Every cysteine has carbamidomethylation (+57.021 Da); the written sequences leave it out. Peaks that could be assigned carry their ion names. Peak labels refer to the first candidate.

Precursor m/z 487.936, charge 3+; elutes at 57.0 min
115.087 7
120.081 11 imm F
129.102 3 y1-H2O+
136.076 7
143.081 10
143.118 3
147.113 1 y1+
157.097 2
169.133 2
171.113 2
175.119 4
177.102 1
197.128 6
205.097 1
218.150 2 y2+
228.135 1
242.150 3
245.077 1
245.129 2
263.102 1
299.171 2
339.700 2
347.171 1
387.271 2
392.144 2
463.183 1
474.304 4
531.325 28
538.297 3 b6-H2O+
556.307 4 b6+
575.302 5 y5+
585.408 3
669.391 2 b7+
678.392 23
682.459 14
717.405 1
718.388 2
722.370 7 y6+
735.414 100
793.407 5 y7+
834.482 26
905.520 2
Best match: GSKPVSLAFDEIAK
Chance of being right: 90%
Formula: C66H108N16O21
Matched intensity: 14%
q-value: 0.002
Observed mass: 1460.786 Da

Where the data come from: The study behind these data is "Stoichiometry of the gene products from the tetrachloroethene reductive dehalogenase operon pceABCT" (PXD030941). Peptides were generated by digestion with trypsin. Recorded on Orbitrap Exploris 480.